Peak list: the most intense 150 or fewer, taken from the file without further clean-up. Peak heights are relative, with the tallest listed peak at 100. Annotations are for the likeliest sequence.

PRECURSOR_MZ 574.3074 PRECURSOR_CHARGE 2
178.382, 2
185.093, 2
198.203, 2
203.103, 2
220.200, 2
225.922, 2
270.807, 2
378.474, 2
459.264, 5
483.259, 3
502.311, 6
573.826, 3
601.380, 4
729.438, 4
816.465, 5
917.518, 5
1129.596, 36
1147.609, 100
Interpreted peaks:
502.311 → y4
601.380 → y5
729.438 → y6
816.465 → y7
917.518 → y8
459.264 → y8(2+)
203.103 → a2
1147.609 → prec
Match: ETTSQVAKQR 0.99
Modifications: none
Formula: C46H82N16O18
Theoretical neutral mass: 1146.5993 Da
Explained intensity: 71%
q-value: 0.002
Protein match: Regulatory factor X-associated protein (RFXAP, O00287)
Protein's organism: Homo sapiens

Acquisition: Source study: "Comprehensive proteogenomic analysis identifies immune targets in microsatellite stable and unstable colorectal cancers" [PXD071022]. The sample comes from Homo sapiens. Conditions of this sample: material: primary tumor tissue (colon); clinical group: colorectal adenocarcinoma; extract: HLA class I peptides (W6/32 immunoprecipitation). The experiment did not involve protease digestion of the sample. The peptides were measured on Orbitrap Ascend.